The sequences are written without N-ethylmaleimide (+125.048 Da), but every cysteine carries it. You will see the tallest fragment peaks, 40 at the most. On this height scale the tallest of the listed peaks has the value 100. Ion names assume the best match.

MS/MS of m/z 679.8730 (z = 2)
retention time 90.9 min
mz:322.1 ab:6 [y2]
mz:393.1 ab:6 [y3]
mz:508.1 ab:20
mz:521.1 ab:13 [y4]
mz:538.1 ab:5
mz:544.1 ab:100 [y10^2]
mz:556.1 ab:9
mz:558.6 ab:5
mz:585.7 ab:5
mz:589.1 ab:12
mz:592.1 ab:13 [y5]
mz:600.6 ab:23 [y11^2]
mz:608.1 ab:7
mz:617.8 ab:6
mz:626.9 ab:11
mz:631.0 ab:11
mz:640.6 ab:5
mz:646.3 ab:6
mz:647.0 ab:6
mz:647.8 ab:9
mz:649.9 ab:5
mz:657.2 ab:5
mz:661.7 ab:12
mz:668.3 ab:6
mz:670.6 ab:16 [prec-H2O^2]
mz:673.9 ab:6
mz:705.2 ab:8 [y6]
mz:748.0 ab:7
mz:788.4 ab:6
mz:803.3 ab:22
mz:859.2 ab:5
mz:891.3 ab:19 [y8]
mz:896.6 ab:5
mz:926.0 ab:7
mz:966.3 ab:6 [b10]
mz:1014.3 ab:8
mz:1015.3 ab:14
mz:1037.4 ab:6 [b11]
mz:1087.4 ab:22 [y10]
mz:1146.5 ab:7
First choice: ASLPVGELAQAFR (prob. 0.99)
Modifications: none
Formula: C61H99N17O18
Precursor mass error: -2.9 ppm
Intensity explained: 51%
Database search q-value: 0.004
Neutral mass: 1357.731 Da
Termini: one end was not made by the enzyme

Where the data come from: Peptides were produced with trypsin as the protease. Run on Orbitrap Fusion Lumos, fragmented with CID. MS2 resolution: low (0.5 m/z tolerance).